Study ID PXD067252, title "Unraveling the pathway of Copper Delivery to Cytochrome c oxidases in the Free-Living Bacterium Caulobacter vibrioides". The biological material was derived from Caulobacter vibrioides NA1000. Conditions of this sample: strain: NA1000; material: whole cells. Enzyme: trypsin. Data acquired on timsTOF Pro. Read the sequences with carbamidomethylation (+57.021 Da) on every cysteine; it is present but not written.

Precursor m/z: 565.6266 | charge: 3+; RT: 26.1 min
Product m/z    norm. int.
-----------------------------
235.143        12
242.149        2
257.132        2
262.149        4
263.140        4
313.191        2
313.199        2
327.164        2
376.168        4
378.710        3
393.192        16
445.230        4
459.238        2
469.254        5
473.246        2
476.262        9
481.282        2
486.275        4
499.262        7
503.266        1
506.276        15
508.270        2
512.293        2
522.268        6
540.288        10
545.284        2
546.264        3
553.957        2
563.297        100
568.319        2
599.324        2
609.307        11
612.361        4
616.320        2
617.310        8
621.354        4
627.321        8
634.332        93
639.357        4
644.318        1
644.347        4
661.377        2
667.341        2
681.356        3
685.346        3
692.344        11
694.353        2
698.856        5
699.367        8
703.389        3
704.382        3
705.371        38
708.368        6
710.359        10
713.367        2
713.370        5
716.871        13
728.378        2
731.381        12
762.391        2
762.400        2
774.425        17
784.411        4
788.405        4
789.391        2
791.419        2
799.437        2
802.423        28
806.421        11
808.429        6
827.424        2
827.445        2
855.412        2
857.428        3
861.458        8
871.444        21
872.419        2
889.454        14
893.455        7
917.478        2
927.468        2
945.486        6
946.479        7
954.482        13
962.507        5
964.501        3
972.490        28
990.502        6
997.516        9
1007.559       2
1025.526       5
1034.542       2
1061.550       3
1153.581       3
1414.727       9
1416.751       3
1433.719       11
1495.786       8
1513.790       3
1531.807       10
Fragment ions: 262.149 is y2 | 393.192 is y3 | 506.276 is y4 | 563.297 is y5 | 634.332 is y6 | 705.371 is y7 | 806.421 is y8 | 893.455 is y9 | 964.501 is y10 | 716.871 is y15++ | 1531.807 is y16 | 263.140 is b2 | 476.262 is b4 | 644.347 is b6 | 731.381 is b7 | 802.423 is b8 | 889.454 is b9 | 445.230 is b9++ | 990.502 is b10 | 1061.550 is b11 | 1433.719 is b15 | 376.168 is y3-NH3 | 545.284 is y5-H2O | 546.264 is y5-NH3 | 616.320 is y6-H2O | 617.310 is y6-NH3 | 788.405 is y8-H2O | 789.391 is y8-NH3 | 946.479 is y10-H2O | 1414.727 is y15-H2O | 1513.790 is y16-H2O | 459.238 is b4-NH3 | 627.321 is b6-NH3 | 713.370 is b7-H2O | 784.411 is b8-H2O | 871.444 is b9-H2O | 872.419 is b9-NH3 | 972.490 is b10-H2O | 522.268 is b11-H2O++ | 708.368 is b15-H2O++ | 235.143 is a2 | 703.389 is a7 | 774.425 is a8 | 861.458 is a9 | 962.507 is a10 | 242.149 is internal AGL | 313.199 is internal VGR | 327.164 is internal PASA
Proposed peptide: YVGRPASASTAAGLMSR, 0.99
Molecular formula: C71H119N23O23S; Monoisotopic mass: 1693.8570 Da; Backbone bonds with an ion: 13 of 16; Source protein: 2-oxoglutarate dehydrogenase E1 component (sucA, A0A0H3C4B5); Species: Caulobacter vibrioides; Observed mass: 1693.858 Da